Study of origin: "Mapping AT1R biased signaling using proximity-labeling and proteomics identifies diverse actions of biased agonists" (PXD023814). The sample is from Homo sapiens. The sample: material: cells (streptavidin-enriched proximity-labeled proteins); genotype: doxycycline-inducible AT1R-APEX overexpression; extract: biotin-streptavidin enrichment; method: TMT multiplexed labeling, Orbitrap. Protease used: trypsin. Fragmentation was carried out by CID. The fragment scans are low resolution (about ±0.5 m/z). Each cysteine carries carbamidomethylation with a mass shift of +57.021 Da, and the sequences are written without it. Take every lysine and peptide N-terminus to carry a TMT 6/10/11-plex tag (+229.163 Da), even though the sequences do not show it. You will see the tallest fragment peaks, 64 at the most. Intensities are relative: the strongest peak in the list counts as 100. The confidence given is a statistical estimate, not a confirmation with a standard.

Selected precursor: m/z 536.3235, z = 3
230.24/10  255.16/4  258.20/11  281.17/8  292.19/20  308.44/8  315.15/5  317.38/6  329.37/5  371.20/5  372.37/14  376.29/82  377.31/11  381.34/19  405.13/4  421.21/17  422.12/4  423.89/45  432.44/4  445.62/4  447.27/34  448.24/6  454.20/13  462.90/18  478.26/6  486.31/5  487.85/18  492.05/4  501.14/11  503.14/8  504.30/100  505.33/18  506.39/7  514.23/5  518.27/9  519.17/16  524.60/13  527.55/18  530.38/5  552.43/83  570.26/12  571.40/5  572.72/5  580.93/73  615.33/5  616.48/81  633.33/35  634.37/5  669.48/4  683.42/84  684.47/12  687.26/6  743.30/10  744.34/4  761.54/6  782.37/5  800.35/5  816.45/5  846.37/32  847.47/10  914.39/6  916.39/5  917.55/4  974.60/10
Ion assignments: y1 at 376.29; y2 at 447.27; y3 at 504.30; y4 at 633.33; y5 at 761.54; y5^2 at 381.34; y6^2 at 462.90; y7^2 at 519.17; b3 at 570.26; b4 at 683.42; b5 at 846.37; b5^2 at 423.89; b6 at 974.60; b6^2 at 487.85; b7^2 at 552.43; b8^2 at 580.93; b9^2 at 616.48; y3-H2O at 486.31; y4-H2O at 615.33; y5-H2O^2 at 372.37; y6-NH3^2 or y6-H2O^2 at 454.20; y1 13C at 377.31; y2 13C at 448.24; y3 13C at 505.33; b3 13C at 571.40; y4 13C at 634.37; b4 13C at 684.47; b5 13C at 847.47
Candidate peptides:
#1 NLLLYQEGAK, probability 0.99
PTMs: only the fixed ones
Molecular formula: C68[13C]8H125N15[15N]2O20
Monoisotopic mass: 1605.9496 Da
Precursor error: -0.6 ppm
Intensity explained: 77%
Bond coverage: 7 of 9
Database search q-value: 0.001
Peptide ends: one end was not made by the enzyme
Order not fixed by the main ion series: N1-L3